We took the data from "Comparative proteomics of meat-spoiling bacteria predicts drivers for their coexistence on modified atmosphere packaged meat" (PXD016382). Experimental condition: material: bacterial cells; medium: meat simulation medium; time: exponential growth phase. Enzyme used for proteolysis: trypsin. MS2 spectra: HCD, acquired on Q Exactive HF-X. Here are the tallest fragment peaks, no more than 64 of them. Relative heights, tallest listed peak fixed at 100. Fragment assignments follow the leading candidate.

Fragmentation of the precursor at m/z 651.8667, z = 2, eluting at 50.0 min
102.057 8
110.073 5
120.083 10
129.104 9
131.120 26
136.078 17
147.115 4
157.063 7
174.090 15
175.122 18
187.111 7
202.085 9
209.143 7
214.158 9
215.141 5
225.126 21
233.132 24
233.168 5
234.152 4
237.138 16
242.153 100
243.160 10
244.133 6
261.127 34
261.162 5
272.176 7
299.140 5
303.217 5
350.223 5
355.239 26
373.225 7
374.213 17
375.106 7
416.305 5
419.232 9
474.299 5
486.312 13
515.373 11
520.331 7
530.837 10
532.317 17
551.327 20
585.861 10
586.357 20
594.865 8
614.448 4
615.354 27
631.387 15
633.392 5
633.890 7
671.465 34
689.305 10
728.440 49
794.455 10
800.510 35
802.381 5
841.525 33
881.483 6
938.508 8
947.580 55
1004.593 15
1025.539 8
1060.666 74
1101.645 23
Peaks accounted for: 175.122 -> y1 +R; 272.176 -> y2 +P; 373.225 -> y3 +T; 486.312 -> y4 +I; 615.354 -> y5 +E; 728.440 -> y6 +I; 841.525 -> y7 +I; 1004.593 -> y8 +Y; 1101.645 -> y9 +P; 551.327 -> y9++; 202.085 -> b2 +NS; 299.140 -> b3 +P; 174.090 -> a2; 374.213 -> internal PYI; 102.057 -> imm. E; 136.078 -> imm. Y
Match: NSPYIIEITPR
Estimated probability: 99%
Runners-up: none found
Chemical formula: C59H95N15O18
Calculated mass: 1301.6980 Da
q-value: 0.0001
Source protein: Carbamoyl-phosphate synthase small subunit (CKN69_01940, A0A5F0MX12)
Protein positions: 247-257
Taxon: Carnobacterium divergens